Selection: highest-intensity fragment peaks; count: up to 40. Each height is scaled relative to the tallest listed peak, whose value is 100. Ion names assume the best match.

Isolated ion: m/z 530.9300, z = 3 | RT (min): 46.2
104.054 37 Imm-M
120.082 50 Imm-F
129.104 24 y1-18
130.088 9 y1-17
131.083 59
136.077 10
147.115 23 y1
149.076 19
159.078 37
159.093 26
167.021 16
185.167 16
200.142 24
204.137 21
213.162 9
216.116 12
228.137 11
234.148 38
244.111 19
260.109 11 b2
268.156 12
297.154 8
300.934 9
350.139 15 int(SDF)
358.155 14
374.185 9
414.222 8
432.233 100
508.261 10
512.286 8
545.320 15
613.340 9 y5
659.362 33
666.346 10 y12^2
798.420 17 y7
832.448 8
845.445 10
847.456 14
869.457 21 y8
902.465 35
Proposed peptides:
1. MQSDFLANASHELK (probable, 90%)
PTMs: none
Mass error: +10.9 ppm
Matched intensity: 27%
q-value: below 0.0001
Measured neutral mass: 1589.768 Da

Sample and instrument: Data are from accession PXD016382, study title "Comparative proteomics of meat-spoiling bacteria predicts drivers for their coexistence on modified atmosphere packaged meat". Sample conditions: material: bacterial cells; medium: meat simulation medium; time: exponential growth phase. For digestion, trypsin was used. The fragmentation method was HCD, and the measurements were made on Q Exactive HF-X.